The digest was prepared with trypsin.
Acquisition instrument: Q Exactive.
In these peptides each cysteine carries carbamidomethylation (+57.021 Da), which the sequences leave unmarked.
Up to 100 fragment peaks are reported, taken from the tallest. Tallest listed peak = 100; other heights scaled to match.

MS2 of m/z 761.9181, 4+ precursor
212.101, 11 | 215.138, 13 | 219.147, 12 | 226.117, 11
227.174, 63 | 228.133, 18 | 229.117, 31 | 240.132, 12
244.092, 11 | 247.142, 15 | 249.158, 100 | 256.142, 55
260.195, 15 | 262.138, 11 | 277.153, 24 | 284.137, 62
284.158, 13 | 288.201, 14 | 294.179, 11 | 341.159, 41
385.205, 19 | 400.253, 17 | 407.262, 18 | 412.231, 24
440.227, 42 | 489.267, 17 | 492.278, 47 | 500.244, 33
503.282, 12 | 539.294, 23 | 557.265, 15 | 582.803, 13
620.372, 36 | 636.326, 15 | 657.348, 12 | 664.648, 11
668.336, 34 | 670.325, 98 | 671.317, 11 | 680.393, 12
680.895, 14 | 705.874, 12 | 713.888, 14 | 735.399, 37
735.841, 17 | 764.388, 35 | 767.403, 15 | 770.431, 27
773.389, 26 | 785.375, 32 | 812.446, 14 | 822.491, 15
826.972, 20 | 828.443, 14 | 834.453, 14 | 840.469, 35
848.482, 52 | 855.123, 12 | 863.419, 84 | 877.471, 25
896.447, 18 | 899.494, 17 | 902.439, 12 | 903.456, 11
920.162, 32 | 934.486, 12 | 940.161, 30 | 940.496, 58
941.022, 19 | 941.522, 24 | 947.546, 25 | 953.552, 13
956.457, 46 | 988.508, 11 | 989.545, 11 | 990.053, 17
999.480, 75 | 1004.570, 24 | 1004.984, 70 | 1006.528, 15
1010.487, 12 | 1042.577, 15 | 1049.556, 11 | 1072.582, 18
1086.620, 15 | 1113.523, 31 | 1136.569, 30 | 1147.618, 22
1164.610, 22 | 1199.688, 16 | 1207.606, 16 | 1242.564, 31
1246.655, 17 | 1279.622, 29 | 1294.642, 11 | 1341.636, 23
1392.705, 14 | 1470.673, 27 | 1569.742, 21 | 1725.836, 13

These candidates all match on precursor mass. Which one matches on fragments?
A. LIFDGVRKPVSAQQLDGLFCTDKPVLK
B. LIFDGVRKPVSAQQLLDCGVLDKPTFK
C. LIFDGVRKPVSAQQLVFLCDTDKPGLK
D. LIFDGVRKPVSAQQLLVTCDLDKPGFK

B, peptide LIFDGVRKPVSAQQLLDCGVLDKPTFK. For the b and y ions, the match counts are 7 for A, 18 for B, 8 for C and 8 for D.

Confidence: 99%
Identified fragments: 294.18 (y2 +FK); 492.28 (y4 +PT); 620.37 (y5 +K); 735.40 (y6 +D); 848.48 (y7 +L); 947.55 (y8 +V); 1004.57 (y9 +G); 1164.61 (y10 +C); 582.80 (y10++); 1279.62 (y11 +D); 1392.71 (y12 +L); 940.16 (y25+++); 227.17 (b2 +LI); 489.27 (b4 +FD); 770.43 (b14++); 826.97 (b15++ +L); 941.02 (b17++ +LD); 1049.56 (b19++ +CG); 277.15 (y2-NH3); 284.16 (internal-PVS); 385.21 (internal-GVLD); 940.50 (y25+++ iso1); 941.52 (b17++ iso1)